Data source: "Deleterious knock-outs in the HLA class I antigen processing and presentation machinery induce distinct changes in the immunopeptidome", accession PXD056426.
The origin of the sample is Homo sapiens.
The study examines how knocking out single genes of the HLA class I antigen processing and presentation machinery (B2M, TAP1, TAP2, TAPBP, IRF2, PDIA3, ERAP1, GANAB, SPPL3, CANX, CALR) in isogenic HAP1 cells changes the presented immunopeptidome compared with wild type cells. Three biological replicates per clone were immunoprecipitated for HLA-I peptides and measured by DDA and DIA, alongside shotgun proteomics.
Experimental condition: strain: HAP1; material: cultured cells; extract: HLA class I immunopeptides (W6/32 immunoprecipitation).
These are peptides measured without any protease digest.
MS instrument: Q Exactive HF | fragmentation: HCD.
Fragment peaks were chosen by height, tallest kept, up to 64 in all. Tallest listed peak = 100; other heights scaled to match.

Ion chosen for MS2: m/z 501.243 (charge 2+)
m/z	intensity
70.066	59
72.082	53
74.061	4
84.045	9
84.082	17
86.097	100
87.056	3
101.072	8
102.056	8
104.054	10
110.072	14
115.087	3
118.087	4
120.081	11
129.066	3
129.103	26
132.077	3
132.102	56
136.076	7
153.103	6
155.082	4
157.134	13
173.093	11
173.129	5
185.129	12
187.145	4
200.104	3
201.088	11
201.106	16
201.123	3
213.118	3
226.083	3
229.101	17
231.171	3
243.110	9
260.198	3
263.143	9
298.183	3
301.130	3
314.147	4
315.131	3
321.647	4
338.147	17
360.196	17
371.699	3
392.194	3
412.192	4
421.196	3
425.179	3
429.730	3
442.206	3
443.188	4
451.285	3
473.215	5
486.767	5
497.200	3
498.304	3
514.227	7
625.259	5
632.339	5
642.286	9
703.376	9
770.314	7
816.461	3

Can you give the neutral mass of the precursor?
A neutral mass of 1000.471 Da follows from (m/z − 1.00728) × 2.

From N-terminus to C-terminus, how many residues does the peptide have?
Length: 9 residues.

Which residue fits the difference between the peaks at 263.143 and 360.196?
The residue matching the gap of 97.053 is proline (P), residue mass 97.053.

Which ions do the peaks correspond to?
m/z 70.066: immonium P
m/z 84.045: immonium E-18
m/z 86.097: immonium L/I
m/z 87.056: immonium N
m/z 101.072: immonium Q
m/z 102.056: immonium E
m/z 104.054: immonium M
m/z 132.102: y1
m/z 173.093: a2
m/z 200.104: int. QA
m/z 201.088: b2
m/z 201.106: int. PM-28
m/z 229.101: int. PM
m/z 243.110: int. NQ
m/z 263.143: y2
m/z 314.147: int. NQA
m/z 315.131: b3
m/z 360.196: y3
m/z 425.179: b4-18
m/z 442.206: int. NQAQ
m/z 443.188: b4
m/z 497.200: b5-17
m/z 514.227: b5
m/z 625.259: b6-17
m/z 642.286: b6

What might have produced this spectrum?
  AENQAQPML - 0.99

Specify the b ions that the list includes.
b2, b3, b4, b5 and b6.

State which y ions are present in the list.
y1, y2 and y3.